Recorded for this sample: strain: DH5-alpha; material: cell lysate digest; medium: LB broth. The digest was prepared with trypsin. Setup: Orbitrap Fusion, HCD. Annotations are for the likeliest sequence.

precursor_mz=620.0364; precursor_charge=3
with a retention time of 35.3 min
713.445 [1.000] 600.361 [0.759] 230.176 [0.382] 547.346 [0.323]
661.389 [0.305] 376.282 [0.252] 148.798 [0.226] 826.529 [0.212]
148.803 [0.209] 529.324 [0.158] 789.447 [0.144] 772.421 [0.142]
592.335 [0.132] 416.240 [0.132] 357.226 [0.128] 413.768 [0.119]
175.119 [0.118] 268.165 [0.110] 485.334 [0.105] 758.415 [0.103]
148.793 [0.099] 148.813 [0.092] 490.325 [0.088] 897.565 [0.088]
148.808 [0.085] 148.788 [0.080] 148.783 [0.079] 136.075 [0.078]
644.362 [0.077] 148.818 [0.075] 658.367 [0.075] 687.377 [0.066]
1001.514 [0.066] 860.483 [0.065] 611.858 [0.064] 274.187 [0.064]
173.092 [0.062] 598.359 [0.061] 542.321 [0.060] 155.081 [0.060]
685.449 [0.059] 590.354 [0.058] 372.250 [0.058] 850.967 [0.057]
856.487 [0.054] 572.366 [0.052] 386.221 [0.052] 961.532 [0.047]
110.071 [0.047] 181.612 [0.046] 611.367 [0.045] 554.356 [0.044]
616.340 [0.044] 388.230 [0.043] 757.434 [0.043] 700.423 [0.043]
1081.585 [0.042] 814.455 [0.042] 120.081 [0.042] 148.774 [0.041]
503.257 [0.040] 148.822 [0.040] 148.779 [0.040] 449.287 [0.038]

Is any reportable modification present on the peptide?
Yes (a TMT 6/10/11-plex tag on the N-terminus and a TMT 6/10/11-plex tag on K14).

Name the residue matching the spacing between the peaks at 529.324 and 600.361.
The two peaks differ by 71.037; this matches alanine (A), residue mass 71.037.

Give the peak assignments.
376.282 [y1 +K[TMT6plex]], 490.325 [y2 +N], 547.346 [y3 +G], 661.389 [y4 +N], 789.447 [y5 +Q], 860.483 [y6 +A], 961.532 [y7 +T], 416.240 [b2 +[TMT6plex]-AD], 529.324 [b3 +I], 600.361 [b4 +A], 713.445 [b5 +I], 826.529 [b6 +I], 897.565 [b7 +A], 644.362 [y4-NH3], 772.421 [y5-NH3], 572.366 [a4], 685.449 [a5], 155.081 [internal AT-H2O], 173.092 [internal AT]

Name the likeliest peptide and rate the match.
[TMT6plex]-ADIAIIATAQNGNK[TMT6plex], confident, 99%

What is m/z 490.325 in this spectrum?
Peak m/z 490.325 -> y2: the last 2 residues (NK), charge 1+.

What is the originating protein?
Uncharacterized lipoprotein YajG (yajG, P0ADA5), residues 127 to 140.

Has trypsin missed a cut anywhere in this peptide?
The peptide contains none.

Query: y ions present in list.
y1, y2, y3, y4, y5, y6 and y7.